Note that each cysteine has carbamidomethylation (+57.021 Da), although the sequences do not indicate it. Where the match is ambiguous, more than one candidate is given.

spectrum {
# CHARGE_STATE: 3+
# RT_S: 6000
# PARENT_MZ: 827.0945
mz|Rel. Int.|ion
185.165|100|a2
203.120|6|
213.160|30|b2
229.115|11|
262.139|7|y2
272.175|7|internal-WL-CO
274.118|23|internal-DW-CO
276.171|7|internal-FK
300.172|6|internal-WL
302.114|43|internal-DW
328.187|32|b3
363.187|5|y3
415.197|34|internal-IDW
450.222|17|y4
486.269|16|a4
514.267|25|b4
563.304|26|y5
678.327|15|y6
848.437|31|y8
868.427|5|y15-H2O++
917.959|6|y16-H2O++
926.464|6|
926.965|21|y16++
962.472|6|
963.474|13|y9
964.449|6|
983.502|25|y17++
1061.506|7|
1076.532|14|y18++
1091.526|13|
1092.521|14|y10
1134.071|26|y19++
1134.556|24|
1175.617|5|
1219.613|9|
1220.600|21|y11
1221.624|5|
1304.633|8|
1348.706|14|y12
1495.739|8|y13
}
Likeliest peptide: VIDWLVEEFKKEN(deam)GIDLSTDK (favoured, 80%)

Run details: Sample source (organism): Streptococcus mutans serotype C. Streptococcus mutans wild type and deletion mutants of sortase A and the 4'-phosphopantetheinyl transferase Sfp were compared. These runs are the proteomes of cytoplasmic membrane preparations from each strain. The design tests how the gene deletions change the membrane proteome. Conditions of this sample: material: cytoplasmic membrane; medium: Terleckyj defined medium; genotype: sfp deletion. Peptides were generated by digestion with trypsin. These spectra were measured on Q Exactive HF.